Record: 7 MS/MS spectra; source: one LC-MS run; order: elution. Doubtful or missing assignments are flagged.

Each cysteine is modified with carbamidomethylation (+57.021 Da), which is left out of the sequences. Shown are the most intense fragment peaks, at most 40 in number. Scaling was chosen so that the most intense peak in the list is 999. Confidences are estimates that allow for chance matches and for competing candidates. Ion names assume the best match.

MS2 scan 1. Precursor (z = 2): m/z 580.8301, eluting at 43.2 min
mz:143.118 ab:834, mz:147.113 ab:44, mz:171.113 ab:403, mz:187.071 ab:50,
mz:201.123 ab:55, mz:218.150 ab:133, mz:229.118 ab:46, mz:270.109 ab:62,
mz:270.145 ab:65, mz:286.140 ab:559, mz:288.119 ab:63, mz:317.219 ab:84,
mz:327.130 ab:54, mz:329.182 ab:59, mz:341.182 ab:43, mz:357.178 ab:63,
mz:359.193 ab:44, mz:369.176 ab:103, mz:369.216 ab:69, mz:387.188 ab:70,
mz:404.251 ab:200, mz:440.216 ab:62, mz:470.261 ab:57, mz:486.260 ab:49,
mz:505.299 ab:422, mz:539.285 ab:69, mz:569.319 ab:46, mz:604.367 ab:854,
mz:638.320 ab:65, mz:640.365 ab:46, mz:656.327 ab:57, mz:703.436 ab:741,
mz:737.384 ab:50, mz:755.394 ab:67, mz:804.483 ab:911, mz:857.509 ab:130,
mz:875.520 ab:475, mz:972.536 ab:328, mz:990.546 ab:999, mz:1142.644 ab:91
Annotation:
m/z 143.118: a2+
m/z 147.113: y1+
m/z 171.113: b2+
m/z 187.071: int. DA
m/z 201.123: y2-NH3+
m/z 218.150: y2+
m/z 229.118: int. LD
m/z 270.109: int. DAT-H2O
m/z 286.140: b3+
m/z 288.119: int. DAT
m/z 317.219: y3+
m/z 329.182: a4+
m/z 357.178: b4+
m/z 359.193: int. TSVA
m/z 387.188: int. DATV
m/z 404.251: y4+
m/z 440.216: b5-H2O+
m/z 505.299: y5+
m/z 539.285: b6-H2O+
m/z 604.367: y6+
m/z 703.436: y7+
m/z 804.483: y8+
m/z 857.509: y9-H2O+
m/z 875.520: y9+
m/z 972.536: y10-H2O+
m/z 990.546: y10+
Matches: {"GLDATVVTSVAK": 0.99}
Mods: none | Calculated monoisotopic mass: 1159.6449 Da | Error: +0.7 ppm | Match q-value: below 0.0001 | Source protein: Alcohol dehydrogenase (adh, Q99W07) | Residues the ladder does not order: G1-L2

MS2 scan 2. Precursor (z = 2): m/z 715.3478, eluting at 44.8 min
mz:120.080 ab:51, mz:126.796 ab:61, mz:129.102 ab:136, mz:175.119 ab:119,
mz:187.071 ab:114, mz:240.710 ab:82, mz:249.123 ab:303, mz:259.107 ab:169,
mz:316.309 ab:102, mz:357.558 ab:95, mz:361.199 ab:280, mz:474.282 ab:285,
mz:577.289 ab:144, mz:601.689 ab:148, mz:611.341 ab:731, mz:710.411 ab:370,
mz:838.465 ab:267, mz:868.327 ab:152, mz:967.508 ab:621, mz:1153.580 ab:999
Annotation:
m/z 120.080: Imm-F
m/z 175.119: y1+
m/z 187.071: int. GE
m/z 249.123: a2+
m/z 259.107: b2-H2O+
m/z 361.199: y2+
m/z 474.282: y3+
m/z 577.289: y9++
m/z 611.341: y4+
m/z 710.411: y5+
m/z 838.465: y6+
m/z 967.508: y7+
m/z 1153.580: y9+
Matches: {"EFGEEQVHIWR": 0.99}
Mods: none | Calculated monoisotopic mass: 1428.6786 Da | Error: +1.7 ppm | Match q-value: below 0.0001 | Source protein: 2,3-bisphosphoglycerate-dependent phosphoglycerate mutase (gpmA, P65708) | Residues the ladder does not order: E1-F2, G3-E4

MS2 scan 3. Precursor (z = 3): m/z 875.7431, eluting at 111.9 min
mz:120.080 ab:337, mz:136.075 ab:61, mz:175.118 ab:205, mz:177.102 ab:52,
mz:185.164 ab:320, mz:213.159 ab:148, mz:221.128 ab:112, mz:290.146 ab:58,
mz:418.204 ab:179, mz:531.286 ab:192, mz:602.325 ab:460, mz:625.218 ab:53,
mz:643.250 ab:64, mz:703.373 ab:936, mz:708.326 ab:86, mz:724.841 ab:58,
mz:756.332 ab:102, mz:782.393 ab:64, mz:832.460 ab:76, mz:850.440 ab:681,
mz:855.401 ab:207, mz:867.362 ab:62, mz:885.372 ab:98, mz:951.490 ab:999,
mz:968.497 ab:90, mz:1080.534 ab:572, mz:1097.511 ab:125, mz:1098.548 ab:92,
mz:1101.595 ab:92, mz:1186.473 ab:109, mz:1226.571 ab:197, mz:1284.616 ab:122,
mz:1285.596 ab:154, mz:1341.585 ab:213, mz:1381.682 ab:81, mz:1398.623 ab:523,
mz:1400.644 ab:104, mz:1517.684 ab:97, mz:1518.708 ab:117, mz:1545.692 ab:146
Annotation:
m/z 120.080: Imm-F
m/z 175.118: y1+
m/z 185.164: a2+
m/z 213.159: b2+
m/z 290.146: y2+
m/z 418.204: y3+
m/z 531.286: y4+
m/z 602.325: y5+
m/z 703.373: y6+
m/z 708.326: b7+
m/z 756.332: y13-NH3++
m/z 850.440: y7+
m/z 855.401: b8+
m/z 951.490: y8+
m/z 968.497: b9+
m/z 1080.534: y9+
m/z 1097.511: b10+
m/z 1226.571: b11+
m/z 1284.616: y11+
m/z 1341.585: b12+
m/z 1398.623: b13+
m/z 1517.684: a14+
m/z 1545.692: b14+
Matches: {"IVEDGGHFLEEDGFETFTALQDR": 0.99}
Mods: none | Calculated monoisotopic mass: 2624.2031 Da | Error: +1.7 ppm | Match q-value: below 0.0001 | Residues the ladder does not order: I1-V2, E3-H7

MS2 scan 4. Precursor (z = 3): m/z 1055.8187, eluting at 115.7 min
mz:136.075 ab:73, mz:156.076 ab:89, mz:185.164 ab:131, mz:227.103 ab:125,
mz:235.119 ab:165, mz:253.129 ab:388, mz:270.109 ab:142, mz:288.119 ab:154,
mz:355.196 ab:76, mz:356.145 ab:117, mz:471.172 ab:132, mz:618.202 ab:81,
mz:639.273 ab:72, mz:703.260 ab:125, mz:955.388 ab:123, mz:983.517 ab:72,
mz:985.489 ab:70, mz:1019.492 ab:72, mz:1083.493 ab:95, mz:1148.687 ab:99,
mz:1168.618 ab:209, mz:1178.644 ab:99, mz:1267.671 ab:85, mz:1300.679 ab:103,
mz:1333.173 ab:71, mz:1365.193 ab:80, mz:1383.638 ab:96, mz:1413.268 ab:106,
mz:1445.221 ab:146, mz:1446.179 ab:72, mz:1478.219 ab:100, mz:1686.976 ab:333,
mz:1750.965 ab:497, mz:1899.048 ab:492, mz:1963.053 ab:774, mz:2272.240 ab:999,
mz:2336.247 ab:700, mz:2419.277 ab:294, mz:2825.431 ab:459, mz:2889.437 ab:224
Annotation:
m/z 136.075: Imm-Y
m/z 156.076: y1+
m/z 235.119: y2-H2O+
m/z 253.129: y2+
m/z 270.109: b3-H2O+
m/z 288.119: b3+
m/z 356.145: y6-H2O++
m/z 955.388: y8+
m/z 1083.493: y9+
Matches: {"ESAIQTGYVTEEQFEAWIKPEDM[+15.9949]VDPH": 0.60, "other": 0.40}

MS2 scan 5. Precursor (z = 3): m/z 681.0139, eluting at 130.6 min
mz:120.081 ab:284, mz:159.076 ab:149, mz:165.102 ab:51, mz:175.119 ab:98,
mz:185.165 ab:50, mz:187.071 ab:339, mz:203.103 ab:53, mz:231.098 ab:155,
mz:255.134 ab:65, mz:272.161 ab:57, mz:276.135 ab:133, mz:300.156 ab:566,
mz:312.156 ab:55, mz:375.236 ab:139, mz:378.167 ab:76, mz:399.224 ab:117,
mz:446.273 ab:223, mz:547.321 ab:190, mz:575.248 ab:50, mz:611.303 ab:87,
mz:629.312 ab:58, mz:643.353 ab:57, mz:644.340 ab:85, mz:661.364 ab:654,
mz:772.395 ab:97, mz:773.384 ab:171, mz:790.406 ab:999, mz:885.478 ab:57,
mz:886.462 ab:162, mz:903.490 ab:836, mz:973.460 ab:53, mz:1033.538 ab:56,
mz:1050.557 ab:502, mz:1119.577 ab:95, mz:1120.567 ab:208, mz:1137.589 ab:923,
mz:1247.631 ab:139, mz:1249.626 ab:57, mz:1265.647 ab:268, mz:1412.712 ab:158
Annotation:
m/z 120.081: Imm-F
m/z 159.076: a2+
m/z 175.119: y1+
m/z 187.071: b2+
m/z 203.103: int. TE-CO
m/z 231.098: int. TE
m/z 272.161: a3+
m/z 276.135: int. FQ
m/z 300.156: b3+
m/z 375.236: y3+
m/z 378.167: int. TEF
m/z 399.224: b4+
m/z 446.273: y4+
m/z 547.321: y5+
m/z 611.303: b6-H2O+
m/z 629.312: b6+
m/z 643.353: y6-H2O+
m/z 644.340: y6-NH3+
m/z 661.364: y6+
m/z 772.395: y7-H2O+
m/z 773.384: y7-NH3+
m/z 790.406: y7+
m/z 885.478: y8-H2O+
m/z 886.462: y8-NH3+
m/z 903.490: y8+
m/z 973.460: b9-H2O+
m/z 1033.538: y9-NH3+
m/z 1050.557: y9+
m/z 1119.577: y10-H2O+
m/z 1120.567: y10-NH3+
m/z 1137.589: y10+
m/z 1247.631: y11-H2O+
m/z 1265.647: y11+
m/z 1412.712: y12+
Matches: {"DALVTEFQSFLENTATVR": 0.99}
Mods: none | Calculated monoisotopic mass: 2040.0164 Da | Error: +1.7 ppm | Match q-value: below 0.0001 | Source protein: Coproheme decarboxylase (chdC, Q99W24) | Residues the ladder does not order: D1-A2, T5-E6, T16-V17

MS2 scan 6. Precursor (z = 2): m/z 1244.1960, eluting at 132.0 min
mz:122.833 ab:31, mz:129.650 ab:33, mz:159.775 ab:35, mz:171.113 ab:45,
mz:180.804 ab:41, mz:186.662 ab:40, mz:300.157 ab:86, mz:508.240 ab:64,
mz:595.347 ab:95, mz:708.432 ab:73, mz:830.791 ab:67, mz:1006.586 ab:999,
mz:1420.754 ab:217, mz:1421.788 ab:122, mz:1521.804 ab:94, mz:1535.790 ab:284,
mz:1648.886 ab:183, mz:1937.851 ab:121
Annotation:
m/z 171.113: int. GL
m/z 300.157: b3+
m/z 595.347: b6-H2O+
m/z 708.432: b7-H2O+
m/z 1006.586: y9+
m/z 1420.754: y13+
m/z 1535.790: y14+
m/z 1648.886: y15+
Matches: {"EGLLTVLILDGLEDPHNLGSILR": 0.60, "other": 0.40}

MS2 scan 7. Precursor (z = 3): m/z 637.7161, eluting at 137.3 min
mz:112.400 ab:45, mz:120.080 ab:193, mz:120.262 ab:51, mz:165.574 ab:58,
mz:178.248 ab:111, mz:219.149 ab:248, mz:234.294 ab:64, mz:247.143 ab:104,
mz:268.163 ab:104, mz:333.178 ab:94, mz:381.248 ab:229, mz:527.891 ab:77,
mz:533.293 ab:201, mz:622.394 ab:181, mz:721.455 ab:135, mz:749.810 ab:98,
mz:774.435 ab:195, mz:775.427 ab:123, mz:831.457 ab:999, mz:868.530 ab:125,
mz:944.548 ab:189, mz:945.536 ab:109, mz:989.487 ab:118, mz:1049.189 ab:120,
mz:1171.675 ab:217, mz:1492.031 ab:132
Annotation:
m/z 120.080: Imm-F
m/z 219.149: a2+
m/z 247.143: b2+
m/z 333.178: y3+
m/z 381.248: int. PGIL
m/z 533.293: y5+
m/z 774.435: y8+
m/z 831.457: y9+
m/z 868.530: b9+
m/z 944.548: y10+
m/z 1171.675: y13+
Matches: {"FVPGILIGAVIGGAISLADK": 0.90}
Mods: none | Calculated monoisotopic mass: 1910.1241 Da | Error: +1.2 ppm | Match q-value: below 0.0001 | Residues the ladder does not order: F1-V2, P3-I7, G8-A9, G13-I15, S16-L17, A18-K20

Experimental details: The sample was prepared from Staphylococcus aureus. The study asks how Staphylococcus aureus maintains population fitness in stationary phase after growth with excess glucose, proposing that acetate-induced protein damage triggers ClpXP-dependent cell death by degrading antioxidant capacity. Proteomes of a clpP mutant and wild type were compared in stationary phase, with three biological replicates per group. Proteins were digested with trypsin. Source instrument: Orbitrap Fusion Lumos.